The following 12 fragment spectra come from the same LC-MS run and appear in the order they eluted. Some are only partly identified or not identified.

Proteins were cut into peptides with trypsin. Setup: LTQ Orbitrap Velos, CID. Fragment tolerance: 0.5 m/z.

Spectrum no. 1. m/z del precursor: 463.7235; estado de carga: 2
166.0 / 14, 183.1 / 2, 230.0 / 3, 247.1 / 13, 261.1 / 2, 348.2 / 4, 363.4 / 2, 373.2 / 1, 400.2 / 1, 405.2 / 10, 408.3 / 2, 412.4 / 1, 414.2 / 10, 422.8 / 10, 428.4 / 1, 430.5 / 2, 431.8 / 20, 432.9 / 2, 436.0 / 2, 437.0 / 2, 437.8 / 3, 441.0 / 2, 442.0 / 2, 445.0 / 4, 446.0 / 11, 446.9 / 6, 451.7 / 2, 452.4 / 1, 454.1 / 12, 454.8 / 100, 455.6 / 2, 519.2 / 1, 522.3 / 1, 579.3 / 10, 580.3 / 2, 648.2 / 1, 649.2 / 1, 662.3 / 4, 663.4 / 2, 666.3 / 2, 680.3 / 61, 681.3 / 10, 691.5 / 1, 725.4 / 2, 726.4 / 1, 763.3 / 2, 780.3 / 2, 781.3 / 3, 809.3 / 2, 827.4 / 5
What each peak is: {"247.1": "b2", "348.2": "b3", "405.2": "b4", "414.2": "y7^2", "454.8": "precursor-18^2", "579.3": "y5", "580.3": "y5 isotope", "662.3": "y6-18", "680.3": "y6", "681.3": "y6 isotope", "780.3": "b7", "827.4": "y7"}
Candidate: VM(+15.99)TGNFNK
Estimated confidence: 98%
Precursor error: -0.3 ppm
Explained intensity: 64%

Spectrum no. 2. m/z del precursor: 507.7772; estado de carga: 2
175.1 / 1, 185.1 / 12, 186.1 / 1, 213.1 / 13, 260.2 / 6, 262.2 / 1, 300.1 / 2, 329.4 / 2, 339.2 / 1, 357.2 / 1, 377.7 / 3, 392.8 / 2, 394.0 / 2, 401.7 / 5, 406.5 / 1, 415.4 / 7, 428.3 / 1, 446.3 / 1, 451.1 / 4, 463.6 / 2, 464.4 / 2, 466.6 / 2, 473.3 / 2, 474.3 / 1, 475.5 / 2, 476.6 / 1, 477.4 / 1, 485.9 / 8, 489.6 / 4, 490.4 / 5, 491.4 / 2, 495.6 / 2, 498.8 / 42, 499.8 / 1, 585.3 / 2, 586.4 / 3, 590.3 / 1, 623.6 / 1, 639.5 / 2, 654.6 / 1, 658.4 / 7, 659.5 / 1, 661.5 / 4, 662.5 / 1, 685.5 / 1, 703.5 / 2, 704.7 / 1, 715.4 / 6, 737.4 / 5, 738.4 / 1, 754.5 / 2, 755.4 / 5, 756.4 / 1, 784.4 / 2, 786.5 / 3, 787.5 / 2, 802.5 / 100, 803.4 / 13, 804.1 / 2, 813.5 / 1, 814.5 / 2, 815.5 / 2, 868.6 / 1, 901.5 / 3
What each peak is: {"185.1": "a2", "213.1": "b2", "260.2": "y2", "300.1": "b3", "401.7": "y8^2", "498.8": "precursor-18^2", "658.4": "y6", "659.5": "y6 isotope", "715.4": "y7", "737.4": "b8-18", "738.4": "b8-18 isotope", "755.4": "b8", "756.4": "b8 isotope", "802.5": "y8", "803.4": "y8 isotope", "901.5": "y9"}
Candidate: IVSGPDADIK
Estimated confidence: 95%
Precursor error: +0.5 ppm
Explained intensity: 69%

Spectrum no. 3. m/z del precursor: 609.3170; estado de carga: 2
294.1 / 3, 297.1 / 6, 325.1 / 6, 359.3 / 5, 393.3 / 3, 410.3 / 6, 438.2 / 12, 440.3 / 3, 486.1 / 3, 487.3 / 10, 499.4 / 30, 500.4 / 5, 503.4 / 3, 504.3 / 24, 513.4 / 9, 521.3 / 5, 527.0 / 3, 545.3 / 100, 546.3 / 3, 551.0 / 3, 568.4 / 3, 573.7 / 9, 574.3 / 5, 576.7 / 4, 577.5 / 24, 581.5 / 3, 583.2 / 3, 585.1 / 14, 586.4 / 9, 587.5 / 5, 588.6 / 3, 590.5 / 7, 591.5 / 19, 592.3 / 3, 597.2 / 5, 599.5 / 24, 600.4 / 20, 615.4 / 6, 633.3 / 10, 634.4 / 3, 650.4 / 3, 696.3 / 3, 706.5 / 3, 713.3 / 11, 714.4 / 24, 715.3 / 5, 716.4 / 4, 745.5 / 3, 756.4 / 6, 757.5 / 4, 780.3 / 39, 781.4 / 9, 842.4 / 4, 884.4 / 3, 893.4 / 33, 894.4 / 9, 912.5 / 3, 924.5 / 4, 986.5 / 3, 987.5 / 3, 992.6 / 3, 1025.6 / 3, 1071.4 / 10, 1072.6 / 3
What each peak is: {"294.1": "y2", "297.1": "a4", "325.1": "b4", "410.3": "a5", "438.2": "b5", "487.3": "y4-17", "504.3": "y4", "545.3": "y9^2", "573.7": "y10^2", "615.4": "y5-18", "633.3": "y5", "634.4": "y5 isotope", "696.3": "b7-18", "714.4": "b7", "715.3": "b7 isotope", "780.3": "y6", "781.4": "y6 isotope", "893.4": "y7", "894.4": "y7 isotope", "924.5": "b9", "992.6": "y8", "1071.4": "b10"}
Candidate: AGPVLM(+15.99)EPIM(+15.99)K
Estimated confidence: 99%
Precursor error: -0.1 ppm
Explained intensity: 54%

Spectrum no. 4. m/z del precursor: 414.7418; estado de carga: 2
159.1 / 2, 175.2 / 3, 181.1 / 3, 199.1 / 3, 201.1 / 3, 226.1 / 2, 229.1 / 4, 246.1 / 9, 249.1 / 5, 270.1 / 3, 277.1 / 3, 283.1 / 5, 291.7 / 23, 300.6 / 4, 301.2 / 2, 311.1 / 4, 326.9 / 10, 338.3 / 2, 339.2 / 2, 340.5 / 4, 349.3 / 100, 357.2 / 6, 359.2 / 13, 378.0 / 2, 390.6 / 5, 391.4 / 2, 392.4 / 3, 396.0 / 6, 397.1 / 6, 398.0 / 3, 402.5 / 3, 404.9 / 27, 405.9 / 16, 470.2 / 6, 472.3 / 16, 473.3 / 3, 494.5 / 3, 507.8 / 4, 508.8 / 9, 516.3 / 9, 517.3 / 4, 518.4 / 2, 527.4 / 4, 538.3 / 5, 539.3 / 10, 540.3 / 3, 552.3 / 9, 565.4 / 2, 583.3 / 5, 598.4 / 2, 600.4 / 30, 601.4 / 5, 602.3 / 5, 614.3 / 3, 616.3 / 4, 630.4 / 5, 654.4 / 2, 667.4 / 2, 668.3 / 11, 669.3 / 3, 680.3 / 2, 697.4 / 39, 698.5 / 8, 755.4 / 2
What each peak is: {"175.2": "y1", "201.1": "a2", "229.1": "b2", "246.1": "y2", "349.3": "y6^2", "357.2": "b3", "359.2": "y3", "470.2": "b4", "472.3": "y4", "473.3": "y4 isotope", "600.4": "y5", "601.4": "y5 isotope", "654.4": "b6", "680.3": "y6-17", "697.4": "y6", "698.5": "y6 isotope"}
Candidate: MPQLIAR
Estimated confidence: 90%
Precursor error: +0.4 ppm
Explained intensity: 49%

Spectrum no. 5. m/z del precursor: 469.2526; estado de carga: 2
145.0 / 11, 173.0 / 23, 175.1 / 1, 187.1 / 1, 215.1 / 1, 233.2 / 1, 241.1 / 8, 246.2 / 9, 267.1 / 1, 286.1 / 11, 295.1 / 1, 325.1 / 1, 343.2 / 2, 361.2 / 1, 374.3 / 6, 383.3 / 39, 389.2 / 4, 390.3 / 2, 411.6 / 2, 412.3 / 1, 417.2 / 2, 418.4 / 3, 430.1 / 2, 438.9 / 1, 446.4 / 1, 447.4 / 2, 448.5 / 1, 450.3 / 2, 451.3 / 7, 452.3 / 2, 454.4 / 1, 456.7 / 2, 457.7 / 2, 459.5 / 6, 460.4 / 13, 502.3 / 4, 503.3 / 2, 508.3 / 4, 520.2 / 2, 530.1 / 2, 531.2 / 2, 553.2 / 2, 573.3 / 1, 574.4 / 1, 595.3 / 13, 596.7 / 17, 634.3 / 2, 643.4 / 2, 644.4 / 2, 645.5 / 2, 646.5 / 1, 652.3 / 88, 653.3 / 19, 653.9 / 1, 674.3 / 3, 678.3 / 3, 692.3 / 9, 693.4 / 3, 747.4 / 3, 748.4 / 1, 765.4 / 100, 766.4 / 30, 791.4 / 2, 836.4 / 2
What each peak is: none
Candidate: no reliable match

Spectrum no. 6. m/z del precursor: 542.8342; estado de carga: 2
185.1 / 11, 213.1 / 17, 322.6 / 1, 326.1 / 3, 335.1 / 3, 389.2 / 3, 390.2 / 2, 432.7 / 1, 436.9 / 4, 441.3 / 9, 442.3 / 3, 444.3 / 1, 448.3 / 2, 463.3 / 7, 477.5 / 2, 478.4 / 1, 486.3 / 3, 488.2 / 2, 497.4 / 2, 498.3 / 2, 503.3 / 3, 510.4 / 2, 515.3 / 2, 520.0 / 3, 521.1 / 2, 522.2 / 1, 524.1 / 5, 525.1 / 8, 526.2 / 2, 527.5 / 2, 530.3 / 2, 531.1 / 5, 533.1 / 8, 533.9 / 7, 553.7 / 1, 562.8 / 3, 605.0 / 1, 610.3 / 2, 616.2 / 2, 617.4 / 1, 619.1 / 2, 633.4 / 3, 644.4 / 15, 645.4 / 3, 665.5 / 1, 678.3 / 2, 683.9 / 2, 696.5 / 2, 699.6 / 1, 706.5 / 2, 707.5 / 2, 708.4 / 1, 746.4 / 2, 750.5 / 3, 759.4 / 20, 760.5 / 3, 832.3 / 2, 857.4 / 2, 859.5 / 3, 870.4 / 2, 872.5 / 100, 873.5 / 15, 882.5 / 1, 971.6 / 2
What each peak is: {"185.1": "a2", "213.1": "b2", "326.1": "b3", "335.1": "y3", "436.9": "y8^2", "441.3": "b4", "442.3": "b4 isotope", "486.3": "y9^2", "510.4": "a5", "530.3": "y5-17", "644.4": "y6", "645.4": "y6 isotope", "750.5": "b7", "759.4": "y7", "760.5": "y7 isotope", "872.5": "y8", "873.5": "y8 isotope", "971.6": "y9"}
Candidate: IVIDPVISTK
Estimated confidence: 90%
Precursor error: -0.1 ppm
Explained intensity: 65%

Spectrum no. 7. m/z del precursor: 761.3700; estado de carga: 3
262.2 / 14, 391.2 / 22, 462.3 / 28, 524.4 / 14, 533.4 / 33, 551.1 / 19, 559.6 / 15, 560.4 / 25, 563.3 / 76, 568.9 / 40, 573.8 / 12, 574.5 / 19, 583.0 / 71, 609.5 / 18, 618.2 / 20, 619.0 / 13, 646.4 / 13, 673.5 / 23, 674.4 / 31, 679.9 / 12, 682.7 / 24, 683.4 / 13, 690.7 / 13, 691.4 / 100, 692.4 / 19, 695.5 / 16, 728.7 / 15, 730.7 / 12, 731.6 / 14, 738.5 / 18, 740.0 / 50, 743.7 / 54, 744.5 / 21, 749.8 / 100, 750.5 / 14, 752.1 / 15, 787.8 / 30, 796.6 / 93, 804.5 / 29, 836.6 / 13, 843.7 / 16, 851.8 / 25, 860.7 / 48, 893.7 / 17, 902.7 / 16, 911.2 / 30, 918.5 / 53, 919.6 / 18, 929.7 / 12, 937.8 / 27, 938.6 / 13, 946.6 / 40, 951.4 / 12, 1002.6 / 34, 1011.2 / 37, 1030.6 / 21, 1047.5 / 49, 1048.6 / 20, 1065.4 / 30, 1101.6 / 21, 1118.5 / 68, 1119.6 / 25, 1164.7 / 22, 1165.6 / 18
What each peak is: none
Candidate: unidentified

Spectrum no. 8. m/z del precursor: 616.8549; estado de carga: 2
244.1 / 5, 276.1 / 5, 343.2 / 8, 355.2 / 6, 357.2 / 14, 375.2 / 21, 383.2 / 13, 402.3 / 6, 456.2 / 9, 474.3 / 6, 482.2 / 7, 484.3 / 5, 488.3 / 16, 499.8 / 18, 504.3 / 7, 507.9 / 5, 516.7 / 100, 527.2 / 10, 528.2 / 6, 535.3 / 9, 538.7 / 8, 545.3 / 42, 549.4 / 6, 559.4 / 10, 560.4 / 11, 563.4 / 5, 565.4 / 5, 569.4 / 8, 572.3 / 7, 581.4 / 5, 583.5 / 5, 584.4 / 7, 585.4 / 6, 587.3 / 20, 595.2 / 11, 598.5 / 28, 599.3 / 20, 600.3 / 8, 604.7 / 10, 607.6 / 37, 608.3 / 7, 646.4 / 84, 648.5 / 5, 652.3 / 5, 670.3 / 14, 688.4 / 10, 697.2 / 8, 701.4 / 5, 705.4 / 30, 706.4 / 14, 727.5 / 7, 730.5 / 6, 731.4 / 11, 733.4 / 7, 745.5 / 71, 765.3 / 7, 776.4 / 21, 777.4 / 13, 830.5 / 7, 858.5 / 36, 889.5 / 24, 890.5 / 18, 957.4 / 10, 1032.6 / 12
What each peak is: none
Candidate: not identified

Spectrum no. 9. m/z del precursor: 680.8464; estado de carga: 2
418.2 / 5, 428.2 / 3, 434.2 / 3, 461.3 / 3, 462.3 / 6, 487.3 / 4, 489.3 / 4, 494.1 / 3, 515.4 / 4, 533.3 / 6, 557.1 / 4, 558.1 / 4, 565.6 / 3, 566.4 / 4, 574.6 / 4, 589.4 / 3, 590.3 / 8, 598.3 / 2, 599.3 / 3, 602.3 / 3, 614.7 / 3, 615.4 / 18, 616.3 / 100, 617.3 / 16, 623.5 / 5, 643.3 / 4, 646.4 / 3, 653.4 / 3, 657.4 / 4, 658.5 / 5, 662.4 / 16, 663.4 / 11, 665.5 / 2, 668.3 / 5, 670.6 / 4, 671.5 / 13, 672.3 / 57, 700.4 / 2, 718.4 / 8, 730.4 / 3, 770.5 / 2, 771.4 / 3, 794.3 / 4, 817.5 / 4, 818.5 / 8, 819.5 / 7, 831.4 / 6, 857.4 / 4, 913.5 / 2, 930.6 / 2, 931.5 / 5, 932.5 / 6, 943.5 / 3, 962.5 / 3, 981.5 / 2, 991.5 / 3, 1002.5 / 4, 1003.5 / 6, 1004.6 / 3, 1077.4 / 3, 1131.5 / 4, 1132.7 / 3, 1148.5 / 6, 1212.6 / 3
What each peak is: {"418.2": "y4", "489.3": "y5", "590.3": "y6", "615.4": "a6 or y12-18^2", "643.3": "b6", "672.3": "precursor-18^2", "700.4": "y7-18", "718.4": "y7", "771.4": "b7", "831.4": "y8", "943.5": "b9", "962.5": "y9", "1131.5": "y11-17", "1132.7": "y11-17 isotope", "1148.5": "y11"}
Candidate: LVADMLQTAGADR
Estimated confidence: 98%
Precursor error: -2.5 ppm
Explained intensity: 29%

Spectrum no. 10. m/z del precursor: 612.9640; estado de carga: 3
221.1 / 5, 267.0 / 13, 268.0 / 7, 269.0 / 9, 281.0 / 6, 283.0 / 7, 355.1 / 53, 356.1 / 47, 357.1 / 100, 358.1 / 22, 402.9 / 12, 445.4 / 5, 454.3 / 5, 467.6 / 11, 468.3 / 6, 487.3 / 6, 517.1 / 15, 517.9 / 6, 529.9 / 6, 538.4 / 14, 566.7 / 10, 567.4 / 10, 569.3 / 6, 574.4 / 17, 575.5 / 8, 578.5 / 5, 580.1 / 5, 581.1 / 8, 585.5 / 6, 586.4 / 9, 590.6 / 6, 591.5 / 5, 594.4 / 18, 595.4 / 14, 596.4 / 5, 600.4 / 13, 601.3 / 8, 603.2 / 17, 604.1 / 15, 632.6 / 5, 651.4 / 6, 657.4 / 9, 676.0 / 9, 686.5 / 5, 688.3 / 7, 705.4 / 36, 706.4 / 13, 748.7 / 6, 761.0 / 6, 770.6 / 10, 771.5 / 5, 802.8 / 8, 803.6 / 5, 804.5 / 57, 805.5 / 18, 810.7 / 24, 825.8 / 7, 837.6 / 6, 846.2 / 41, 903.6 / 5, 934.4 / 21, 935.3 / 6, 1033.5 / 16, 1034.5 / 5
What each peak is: none
Candidate: no peptide assigned

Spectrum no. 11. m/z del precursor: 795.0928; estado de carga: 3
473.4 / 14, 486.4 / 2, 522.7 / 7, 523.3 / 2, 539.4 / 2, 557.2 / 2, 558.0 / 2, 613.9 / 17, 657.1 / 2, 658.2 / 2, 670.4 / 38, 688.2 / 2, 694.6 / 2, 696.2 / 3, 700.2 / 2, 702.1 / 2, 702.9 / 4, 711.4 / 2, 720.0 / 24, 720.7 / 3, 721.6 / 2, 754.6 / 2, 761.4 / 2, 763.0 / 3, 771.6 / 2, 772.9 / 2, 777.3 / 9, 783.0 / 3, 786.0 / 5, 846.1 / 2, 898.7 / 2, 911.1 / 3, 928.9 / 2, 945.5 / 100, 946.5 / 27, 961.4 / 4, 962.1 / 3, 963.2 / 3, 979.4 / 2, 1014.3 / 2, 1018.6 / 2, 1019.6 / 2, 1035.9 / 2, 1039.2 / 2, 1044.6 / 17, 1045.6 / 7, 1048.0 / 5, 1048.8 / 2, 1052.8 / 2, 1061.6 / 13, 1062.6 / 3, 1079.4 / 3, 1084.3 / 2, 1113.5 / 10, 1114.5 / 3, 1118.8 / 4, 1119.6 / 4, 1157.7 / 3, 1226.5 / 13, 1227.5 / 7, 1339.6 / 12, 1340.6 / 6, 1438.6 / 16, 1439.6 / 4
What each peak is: none
Candidate: none found

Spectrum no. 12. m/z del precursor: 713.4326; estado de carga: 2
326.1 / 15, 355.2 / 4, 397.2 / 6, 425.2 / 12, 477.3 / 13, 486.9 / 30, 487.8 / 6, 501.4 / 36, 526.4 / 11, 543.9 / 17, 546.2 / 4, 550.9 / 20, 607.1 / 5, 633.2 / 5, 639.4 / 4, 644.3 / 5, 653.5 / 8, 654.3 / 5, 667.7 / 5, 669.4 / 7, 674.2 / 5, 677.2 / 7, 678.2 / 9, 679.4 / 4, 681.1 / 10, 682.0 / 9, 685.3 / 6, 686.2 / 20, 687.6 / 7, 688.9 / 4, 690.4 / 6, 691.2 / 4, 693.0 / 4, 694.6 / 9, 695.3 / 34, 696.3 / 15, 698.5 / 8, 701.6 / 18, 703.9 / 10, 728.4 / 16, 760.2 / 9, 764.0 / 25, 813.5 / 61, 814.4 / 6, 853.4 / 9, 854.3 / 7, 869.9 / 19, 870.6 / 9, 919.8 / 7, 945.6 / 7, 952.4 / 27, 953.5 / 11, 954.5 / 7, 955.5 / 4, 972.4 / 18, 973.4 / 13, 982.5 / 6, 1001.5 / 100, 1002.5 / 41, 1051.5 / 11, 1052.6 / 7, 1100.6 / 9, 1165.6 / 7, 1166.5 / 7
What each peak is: none
Candidate: not identified